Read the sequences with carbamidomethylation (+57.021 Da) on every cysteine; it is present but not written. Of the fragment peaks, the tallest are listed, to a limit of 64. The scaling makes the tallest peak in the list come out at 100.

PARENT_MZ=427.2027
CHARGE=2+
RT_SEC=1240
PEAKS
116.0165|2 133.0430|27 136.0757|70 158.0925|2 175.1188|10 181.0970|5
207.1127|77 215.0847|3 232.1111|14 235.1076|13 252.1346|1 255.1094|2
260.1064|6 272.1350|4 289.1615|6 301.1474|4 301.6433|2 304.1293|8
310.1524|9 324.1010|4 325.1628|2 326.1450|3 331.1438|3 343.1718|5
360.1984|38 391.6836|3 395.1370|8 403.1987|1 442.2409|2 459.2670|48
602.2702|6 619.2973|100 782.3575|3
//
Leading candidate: AYCVANR (prob. 0.99)
Mods: only the fixed ones
Calculated mass: 852.3912 Da
From protein: pyruvate carboxylase (BN1205_032410, V4YQK1)
Protein positions: 1107-1113
Observed mass: 852.391 Da
Residues whose order the peaks leave open: none
What each peak is:
  175.1188 y1+
  289.1615 y2+
  360.1984 y3+
  459.2670 y4+
  619.2973 y5+
  310.1524 y5++
  782.3575 y6+
  391.6836 y6++
  235.1076 b2+
  395.1370 b3+
  158.0925 y1-NH3+
  272.1350 y2-NH3+
  343.1718 y3-NH3+
  442.2409 y4-NH3+
  602.2702 y5-NH3+
  207.1127 a2+
  232.1111 internal CV-CO
  260.1064 internal CV
  324.1010 internal YC
  331.1438 internal CVA
  133.0430 imm(C(cam))
  136.0757 imm(Y)

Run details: Biological source: Toxoplasma gondii RH. About 2 billion tachyzoites given 150 µM biotin for 24 h, lysed in RIPA, streptavidin magnetic bead enrichment, on-bead trypsin digestion, C18 desalting; nano-UPLC C18 30-min gradient, Q Exactive DDA top-20 HCD, positive mode. Experimental condition: strain: RH Δku80 TATi; material: tachyzoites; treatment: biotin; dose: 150 µM; time: 24 h; medium: ED1 medium in human foreskin fibroblasts; extract: streptavidin pulldown. Proteins were digested with trypsin. The peptides were measured on Q Exactive.